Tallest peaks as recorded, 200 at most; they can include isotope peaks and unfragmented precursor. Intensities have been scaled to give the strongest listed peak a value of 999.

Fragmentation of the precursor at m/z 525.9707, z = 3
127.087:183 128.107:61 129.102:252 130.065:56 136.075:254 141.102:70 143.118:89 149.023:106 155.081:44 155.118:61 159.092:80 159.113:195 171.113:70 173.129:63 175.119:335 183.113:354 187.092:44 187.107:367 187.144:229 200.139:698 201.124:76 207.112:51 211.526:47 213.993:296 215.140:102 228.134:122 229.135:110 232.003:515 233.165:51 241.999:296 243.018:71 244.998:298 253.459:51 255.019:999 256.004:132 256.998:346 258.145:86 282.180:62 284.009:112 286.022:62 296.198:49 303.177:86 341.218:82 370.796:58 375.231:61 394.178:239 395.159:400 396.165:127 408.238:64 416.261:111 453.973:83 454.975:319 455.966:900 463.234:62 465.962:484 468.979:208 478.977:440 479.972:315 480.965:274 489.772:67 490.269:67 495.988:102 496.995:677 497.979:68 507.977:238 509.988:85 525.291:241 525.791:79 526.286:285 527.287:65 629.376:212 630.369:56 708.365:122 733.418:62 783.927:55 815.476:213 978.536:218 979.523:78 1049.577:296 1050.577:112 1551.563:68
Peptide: NLLSVAYK(+58.01)NVIGAR, probability 0.75
Precursor neutral mass: 1574.890 Da
Annotation: Y immonium 136.075, y1 175.119, a2 200.139, b2 228.134, y3 303.177, b3 341.218, y7^2+ 408.238, y4 416.261, y8^2+ 489.772, y8^2+ isotope 490.269, y6 629.376, y7 815.476, y8 978.536, y9 1049.577, y9 isotope 1050.577

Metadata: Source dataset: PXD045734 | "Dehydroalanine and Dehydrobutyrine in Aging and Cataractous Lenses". Sample species: Homo sapiens. Experimental condition: material: lens fiber cells; extract: urea-insoluble fraction; lens region: cortex. Proteolysis: trypsin. Data were collected with HCD fragmentation on Q Exactive.